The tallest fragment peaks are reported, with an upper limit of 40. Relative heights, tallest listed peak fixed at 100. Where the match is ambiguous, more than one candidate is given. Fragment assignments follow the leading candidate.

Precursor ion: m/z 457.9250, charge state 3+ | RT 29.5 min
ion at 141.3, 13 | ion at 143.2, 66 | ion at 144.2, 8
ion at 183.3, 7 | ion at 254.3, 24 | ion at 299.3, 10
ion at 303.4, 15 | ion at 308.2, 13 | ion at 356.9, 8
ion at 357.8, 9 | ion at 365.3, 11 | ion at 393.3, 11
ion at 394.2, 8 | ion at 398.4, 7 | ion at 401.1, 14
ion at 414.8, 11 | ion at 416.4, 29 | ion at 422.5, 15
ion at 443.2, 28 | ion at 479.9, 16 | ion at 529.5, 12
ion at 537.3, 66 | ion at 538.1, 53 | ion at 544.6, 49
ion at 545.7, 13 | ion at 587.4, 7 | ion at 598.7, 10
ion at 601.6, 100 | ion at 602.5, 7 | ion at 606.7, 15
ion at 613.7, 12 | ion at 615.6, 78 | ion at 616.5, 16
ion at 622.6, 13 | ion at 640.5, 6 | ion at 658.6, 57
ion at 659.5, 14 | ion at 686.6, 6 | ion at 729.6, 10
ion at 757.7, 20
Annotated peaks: y2 (303.4), y3 (416.4), y4 (544.6), y5 (615.6), y6^2 (357.8), y7^2 (422.5), y8^2 (479.9), y9^2 (537.3), y10^2 (601.6), b2 (299.3), b4 (529.5), b5 (658.6), b6 (757.7), b10^2 (613.7), y3-H2O (398.4), b5-H2O (640.5), a1 (143.2), y4 isotope (545.7), y5 isotope (616.5), b5 isotope (659.5)
Interpretation: [Carbamidomethyl]-LKDDEVAQLRK (prob. 85%)
Calculated monoisotopic mass: 1370.7518 Da | Error: +1.0 ppm | Backbone bonds with an ion: 10 of 10 | Species: Mus musculus | Order taken from the database: none

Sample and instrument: This one is from Mus musculus. Experimental condition: strain: C57BL/6J; material: soleus muscle; treatment: spaceflight. Protease for the digest: trypsin. Spectra were acquired on LTQ Orbitrap Elite. Fragment tolerance: 0.5 m/z.